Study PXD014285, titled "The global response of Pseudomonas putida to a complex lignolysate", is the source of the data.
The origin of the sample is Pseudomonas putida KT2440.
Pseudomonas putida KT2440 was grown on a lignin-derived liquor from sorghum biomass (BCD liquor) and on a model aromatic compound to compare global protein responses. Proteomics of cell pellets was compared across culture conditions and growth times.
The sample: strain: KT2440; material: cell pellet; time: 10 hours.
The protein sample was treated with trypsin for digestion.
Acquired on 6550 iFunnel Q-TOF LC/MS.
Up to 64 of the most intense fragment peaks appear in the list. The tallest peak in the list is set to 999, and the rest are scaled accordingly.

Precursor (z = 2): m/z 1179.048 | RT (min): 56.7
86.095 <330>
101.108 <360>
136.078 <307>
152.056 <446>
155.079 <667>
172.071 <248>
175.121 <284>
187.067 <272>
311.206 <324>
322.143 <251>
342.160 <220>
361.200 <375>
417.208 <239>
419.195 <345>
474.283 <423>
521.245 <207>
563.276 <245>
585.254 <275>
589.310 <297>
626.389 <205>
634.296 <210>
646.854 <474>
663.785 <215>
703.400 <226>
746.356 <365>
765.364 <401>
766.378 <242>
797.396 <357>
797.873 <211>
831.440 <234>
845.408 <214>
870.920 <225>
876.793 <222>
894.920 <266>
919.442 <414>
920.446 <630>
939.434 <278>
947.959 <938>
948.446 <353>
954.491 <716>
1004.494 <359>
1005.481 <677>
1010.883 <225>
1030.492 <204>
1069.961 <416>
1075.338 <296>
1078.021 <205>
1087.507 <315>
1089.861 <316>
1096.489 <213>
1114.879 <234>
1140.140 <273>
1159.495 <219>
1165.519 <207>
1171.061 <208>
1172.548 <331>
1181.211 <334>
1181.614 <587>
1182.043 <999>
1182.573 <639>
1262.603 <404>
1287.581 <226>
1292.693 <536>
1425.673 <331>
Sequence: EGYLGPFPAYSQSEIEDIWR (very high)
Mods: none
Monoisotopic mass: 2356.1012 Da
Explained intensity: 30%
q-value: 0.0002
Source protein: Syringomycin biosynthesis enzyme 2 (syrB, Q88GE1)
Taxon: Pseudomonas putida
Precursor neutral mass: 2356.081 Da
Residues whose order the peaks leave open: E1-Y3, P8-A9, S11-E14, I15-E16
Fragment ions: {"L/I immonium": 86.095, "Y immonium": 136.078, "y1": 175.121, "a3": 322.143, "y2": 361.200, "int PAYS": 419.195, "y3": 474.283, "y4": 589.310, "b7-H2O": 746.356, "y13++": 797.396, "y6": 831.440, "y14++": 870.920, "y15++": 919.442, "y16-NH3++": 939.434, "y16++": 947.959, "y17++": 1004.494, "y8-NH3": 1030.492, "y10": 1262.603, "y11": 1425.673}